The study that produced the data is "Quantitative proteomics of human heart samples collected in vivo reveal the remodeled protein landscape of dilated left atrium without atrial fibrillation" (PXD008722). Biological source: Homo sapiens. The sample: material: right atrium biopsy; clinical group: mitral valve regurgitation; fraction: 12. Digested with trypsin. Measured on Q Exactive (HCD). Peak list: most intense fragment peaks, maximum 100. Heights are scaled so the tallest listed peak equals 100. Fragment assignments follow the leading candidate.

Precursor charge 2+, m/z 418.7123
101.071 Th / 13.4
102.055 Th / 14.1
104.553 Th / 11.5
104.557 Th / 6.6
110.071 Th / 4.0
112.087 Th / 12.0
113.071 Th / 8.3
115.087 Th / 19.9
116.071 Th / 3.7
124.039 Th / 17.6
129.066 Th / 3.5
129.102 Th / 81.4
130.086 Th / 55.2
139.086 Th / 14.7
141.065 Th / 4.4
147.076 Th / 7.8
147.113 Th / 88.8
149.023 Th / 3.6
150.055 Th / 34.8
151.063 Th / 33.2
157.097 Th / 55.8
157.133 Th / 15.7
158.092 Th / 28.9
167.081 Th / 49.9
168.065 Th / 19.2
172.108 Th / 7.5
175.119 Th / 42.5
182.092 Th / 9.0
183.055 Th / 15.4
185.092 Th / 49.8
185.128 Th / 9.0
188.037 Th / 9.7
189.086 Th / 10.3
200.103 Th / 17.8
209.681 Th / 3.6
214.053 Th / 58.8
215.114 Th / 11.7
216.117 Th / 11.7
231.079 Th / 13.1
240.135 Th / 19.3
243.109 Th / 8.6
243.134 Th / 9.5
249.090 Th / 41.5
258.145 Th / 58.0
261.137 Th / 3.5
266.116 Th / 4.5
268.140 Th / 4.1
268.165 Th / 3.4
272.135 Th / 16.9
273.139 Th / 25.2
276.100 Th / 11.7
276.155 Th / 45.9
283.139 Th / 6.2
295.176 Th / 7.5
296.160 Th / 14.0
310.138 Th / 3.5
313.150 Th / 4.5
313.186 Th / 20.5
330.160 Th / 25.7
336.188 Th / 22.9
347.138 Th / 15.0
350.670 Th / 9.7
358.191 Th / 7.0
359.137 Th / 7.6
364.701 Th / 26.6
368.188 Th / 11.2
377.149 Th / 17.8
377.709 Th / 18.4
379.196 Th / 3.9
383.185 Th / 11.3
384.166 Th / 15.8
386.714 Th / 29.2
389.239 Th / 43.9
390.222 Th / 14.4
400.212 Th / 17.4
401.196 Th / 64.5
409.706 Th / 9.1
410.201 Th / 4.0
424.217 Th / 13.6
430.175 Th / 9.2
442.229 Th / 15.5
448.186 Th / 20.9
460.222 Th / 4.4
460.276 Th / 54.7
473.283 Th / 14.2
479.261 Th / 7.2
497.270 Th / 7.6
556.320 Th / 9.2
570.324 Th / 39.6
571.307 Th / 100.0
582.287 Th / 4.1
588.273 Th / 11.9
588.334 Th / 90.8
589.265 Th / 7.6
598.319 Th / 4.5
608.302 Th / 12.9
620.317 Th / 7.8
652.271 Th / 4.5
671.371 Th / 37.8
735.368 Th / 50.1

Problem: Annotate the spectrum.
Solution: {"147.113": "y1 +K", "276.155": "y2 +E", "389.239": "y3 +L", "460.276": "y4 +A", "588.334": "y5 +Q", "735.368": "y6 +M(+15.99)", "368.188": "y6++", "249.090": "b2 +TM(+15.99)", "377.149": "b3 +Q", "448.186": "b4 +A", "129.102": "y1-H2O", "130.086": "y1-NH3", "258.145": "y2-H2O", "570.324": "y5-H2O", "571.307": "y5-NH3", "671.371": "y6-CH4SO", "336.188": "y6-CH4SO++", "185.092": "b2-CH4SO", "231.079": "b2-H2O", "313.150": "b3-CH4SO", "359.137": "b3-H2O", "430.175": "b4-H2O", "497.270": "b5-CH4SO", "386.714": "parent-CH4SO++", "409.706": "parent-H2O++", "410.201": "parent-NH3++", "313.186": "internal QAL", "347.138": "internal M(+15.99)QA", "442.229": "internal QALE", "460.222": "internal M(+15.99)QAL", "101.071": "Q immonium", "102.055": "E immonium"}

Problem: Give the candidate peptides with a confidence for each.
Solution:
- TM(+15.99)QALEK (near certain)